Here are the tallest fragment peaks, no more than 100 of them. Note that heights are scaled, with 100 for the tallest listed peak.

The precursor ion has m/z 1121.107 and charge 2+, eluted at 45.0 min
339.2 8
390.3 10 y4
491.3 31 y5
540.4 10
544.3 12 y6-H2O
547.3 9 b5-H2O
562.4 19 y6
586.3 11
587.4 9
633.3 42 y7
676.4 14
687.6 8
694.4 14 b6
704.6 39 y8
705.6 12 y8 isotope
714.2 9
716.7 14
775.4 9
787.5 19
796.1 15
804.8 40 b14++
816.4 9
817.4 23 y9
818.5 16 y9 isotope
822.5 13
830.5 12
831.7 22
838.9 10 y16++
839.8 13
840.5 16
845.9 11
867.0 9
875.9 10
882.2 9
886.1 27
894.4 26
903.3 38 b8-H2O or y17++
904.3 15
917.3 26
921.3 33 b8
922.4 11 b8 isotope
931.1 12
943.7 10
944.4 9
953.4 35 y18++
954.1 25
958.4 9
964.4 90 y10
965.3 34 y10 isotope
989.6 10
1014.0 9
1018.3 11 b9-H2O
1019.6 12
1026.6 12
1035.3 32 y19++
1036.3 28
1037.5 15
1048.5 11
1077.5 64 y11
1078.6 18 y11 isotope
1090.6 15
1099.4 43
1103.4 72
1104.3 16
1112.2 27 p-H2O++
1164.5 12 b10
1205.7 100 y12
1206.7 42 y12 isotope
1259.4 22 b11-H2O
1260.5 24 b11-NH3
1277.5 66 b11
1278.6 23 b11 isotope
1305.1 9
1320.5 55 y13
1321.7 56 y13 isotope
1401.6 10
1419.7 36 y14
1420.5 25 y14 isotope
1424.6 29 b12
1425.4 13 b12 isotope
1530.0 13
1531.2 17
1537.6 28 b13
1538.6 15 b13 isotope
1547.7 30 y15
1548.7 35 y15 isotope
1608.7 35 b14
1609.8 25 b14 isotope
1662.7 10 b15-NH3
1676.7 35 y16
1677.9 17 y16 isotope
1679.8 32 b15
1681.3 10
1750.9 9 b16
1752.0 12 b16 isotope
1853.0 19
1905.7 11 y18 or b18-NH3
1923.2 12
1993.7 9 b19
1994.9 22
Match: ATYTQEQVDKIFLAAATAATK 0.90
Calculated monoisotopic mass: 2240.1689 Da; Bonds covered: 16 of 20; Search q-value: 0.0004; Protein: Aldehyde-alcohol dehydrogenase (adhE, A0A136WFY6); Organism: Anaerotignum neopropionicum; Cleavage: one end was not made by the enzyme

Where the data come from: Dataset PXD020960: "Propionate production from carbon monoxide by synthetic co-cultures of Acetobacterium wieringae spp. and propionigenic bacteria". Species listed for the study: Acetobacterium wieringae and Anaerotignum neopropionicum DSM 3847. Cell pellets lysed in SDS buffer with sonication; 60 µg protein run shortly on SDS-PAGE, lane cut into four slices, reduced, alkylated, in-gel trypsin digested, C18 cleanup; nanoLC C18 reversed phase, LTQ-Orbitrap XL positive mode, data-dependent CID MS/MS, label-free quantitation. The proteins underwent trypsin digestion. Spectra were acquired by CID fragmentation. Fragment tolerance: 0.5 m/z.